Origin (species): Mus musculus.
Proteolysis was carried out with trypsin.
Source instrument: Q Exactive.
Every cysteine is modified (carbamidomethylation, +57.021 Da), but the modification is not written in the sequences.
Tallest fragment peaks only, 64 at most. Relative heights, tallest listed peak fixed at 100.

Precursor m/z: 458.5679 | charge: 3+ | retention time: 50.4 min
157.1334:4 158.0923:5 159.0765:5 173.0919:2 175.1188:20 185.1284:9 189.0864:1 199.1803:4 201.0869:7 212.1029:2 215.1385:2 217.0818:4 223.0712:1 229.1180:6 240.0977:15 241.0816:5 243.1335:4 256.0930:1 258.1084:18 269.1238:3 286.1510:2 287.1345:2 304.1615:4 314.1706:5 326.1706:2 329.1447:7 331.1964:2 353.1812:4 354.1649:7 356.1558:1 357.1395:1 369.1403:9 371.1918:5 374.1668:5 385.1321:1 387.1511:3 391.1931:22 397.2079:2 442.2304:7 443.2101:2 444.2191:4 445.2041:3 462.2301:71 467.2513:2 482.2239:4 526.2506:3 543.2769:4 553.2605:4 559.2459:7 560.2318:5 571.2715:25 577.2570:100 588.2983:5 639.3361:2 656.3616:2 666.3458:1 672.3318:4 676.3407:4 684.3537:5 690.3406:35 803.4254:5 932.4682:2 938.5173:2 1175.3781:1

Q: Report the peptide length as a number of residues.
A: 12 residues.

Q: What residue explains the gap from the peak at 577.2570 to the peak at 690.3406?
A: Gap of 113.0836 observed, consistent with residue mass 113.0841 for leucine or isoleucine (L/I).

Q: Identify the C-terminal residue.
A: Arginine, R.

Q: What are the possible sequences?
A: IAEQELLDASER (high)

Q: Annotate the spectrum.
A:
157.1334 → a2
158.0923 → y1-NH3
159.0765 → int AS
173.0919 → int AE-CO
175.1188 → y1
185.1284 → b2
189.0864 → int SE-CO
201.0869 → int AE
215.1385 → int EL-CO
217.0818 → int SE
229.1180 → int LD
240.0977 → int EQ-H2O
243.1335 → int EL
258.1084 → int EQ
286.1510 → y2-H2O
287.1345 → y2-NH3
304.1615 → y2
314.1706 → b3
329.1447 → int AEQ
353.1812 → int QEL-H2O
369.1403 → int EQE-H2O
371.1918 → int QEL
374.1668 → y3-NH3
387.1511 → int EQE
391.1931 → y3
442.2304 → b4
444.2191 → y4-H2O
445.2041 → y4-NH3
462.2301 → y4
543.2769 → a5
553.2605 → b5-H2O
559.2459 → y5-H2O
560.2318 → y5-NH3
571.2715 → b5
577.2570 → y5
656.3616 → a6
666.3458 → b6-H2O
672.3318 → y6-H2O
684.3537 → b6
690.3406 → y6
803.4254 → y7
932.4682 → y8

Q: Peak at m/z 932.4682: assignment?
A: What appears at m/z 932.4682 is y8, namely the last 8 residues (ELLDASER), charge 1+.

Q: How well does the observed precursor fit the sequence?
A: Theory gives m/z 458.5684; the error is then -1.1 ppm.

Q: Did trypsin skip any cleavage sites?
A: Missed sites: 0.